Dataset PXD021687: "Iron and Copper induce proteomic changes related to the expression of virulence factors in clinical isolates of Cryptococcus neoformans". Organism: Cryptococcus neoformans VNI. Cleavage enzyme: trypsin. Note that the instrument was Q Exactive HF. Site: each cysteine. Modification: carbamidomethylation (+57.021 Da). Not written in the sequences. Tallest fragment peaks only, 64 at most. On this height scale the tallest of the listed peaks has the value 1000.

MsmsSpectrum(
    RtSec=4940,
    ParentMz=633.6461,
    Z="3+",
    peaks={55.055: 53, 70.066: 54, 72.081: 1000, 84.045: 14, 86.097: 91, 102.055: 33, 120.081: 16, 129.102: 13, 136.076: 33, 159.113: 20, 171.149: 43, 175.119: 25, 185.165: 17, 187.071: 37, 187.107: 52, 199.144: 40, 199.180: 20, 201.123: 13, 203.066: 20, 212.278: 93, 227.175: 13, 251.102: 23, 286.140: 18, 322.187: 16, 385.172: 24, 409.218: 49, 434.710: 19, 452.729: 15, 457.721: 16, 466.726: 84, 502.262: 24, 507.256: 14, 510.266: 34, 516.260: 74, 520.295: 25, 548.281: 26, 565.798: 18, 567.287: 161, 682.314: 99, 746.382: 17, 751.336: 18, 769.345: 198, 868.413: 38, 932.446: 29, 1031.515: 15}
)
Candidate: DYRLPTGEVVSDGTSFR (confidence 0.99)
Modified residues: none
Molecular formula: C82H127N23O29
Error: -0.3 ppm
Share of listed intensity explained: 90%
Backbone bonds with an ion: 11 of 16
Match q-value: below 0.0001
Protein: NAD-specific glutamate dehydrogenase (CNAG_00879, J9VU39)
Position in protein: 802-818
Taxon: Cryptococcus neoformans
Residues whose order the peaks leave open: D1-L4, P5-T6, G7-E8
Ion assignments: Imm-P = 70.07, Imm-V = 72.08, Imm-E-H2O = 84.05, Imm-L/I = 86.10, Imm-E = 102.06, Imm-F = 120.08, Imm-Y = 136.08, internal VS-CO = 159.11, internal VV-CO = 171.15, y1 = 175.12, internal GE = 187.07, internal VS = 187.11, internal VV = 199.14, internal SD = 203.07, a2 = 251.10, internal GEV = 286.14, y2 = 322.19, y7(2+) = 385.17, y3 = 409.22, y8(2+) = 434.71, b8-H2O(2+) = 457.72, b8(2+) = 466.73, b9-H2O(2+) = 507.26, y4 = 510.27, b9(2+) = 516.26, b4 = 548.28, b10(2+) = 565.80, y5 = 567.29, y6 = 682.31, b6 = 746.38, y7-H2O = 751.34, y7 = 769.35, y8 = 868.41, b8 = 932.45, b9 = 1031.52